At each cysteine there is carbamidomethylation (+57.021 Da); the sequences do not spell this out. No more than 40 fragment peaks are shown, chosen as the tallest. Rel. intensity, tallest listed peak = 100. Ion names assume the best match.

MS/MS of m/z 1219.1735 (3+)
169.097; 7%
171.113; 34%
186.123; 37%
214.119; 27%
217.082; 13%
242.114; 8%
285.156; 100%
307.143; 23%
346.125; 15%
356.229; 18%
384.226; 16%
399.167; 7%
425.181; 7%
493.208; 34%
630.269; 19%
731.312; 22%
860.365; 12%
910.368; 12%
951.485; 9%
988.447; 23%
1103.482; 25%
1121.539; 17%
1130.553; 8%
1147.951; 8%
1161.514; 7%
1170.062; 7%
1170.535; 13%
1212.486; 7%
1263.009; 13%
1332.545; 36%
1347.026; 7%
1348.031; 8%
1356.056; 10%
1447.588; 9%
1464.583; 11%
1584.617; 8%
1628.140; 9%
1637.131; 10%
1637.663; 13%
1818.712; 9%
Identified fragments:
mz,ion
285.156,b3
186.123,VN-CO internal
1332.545,y12
171.113,b2
493.208,y4
214.119,VN internal
1103.482,y9
988.447,y8
307.143,y2
731.312,y6
630.269,y5
356.229,a4
384.226,b4
346.125,SEE internal
1263.009,y23^2+
217.082,SE internal
860.365,y7
1356.056,y24^2+
1628.140,y29-NH3^2+
1447.588,y13
1818.712,y17
1147.951,y21^2+
1584.617,y28-NH3^2+
1212.486,y22^2+
425.181,ETHG internal
1347.026,y24-H2O^2+
Peptide call: AVNVSEESEWTENSFQGGQEDGGDDKETHGECK
Estimated confidence: 0.99
Other possibilities: n/a
Modifications: only the fixed ones
Formula: C148H219N43O64S
Monoisotopic mass: 3654.4925 Da
Cleavages seen: 17 of 32
Protein: Protein phosphatase 1E (Ppm1e, Q80TL0)
Neutral mass: 3654.499 Da

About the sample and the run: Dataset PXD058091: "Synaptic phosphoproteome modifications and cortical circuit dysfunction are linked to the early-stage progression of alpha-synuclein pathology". Source organism: Mus musculus. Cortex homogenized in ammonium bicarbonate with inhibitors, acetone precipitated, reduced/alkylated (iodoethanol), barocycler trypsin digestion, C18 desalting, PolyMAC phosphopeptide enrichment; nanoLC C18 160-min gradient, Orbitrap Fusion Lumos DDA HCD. Recorded for this sample: strain: C57; material: sensorimotor cortex homogenate; treatment: alpha-synuclein preformed fibrils; time: 3 months post-injection; extract: phosphopeptide enrichment (PolyMAC). Enzyme used for proteolysis: trypsin. Run on Orbitrap Fusion Lumos, fragmented with HCD.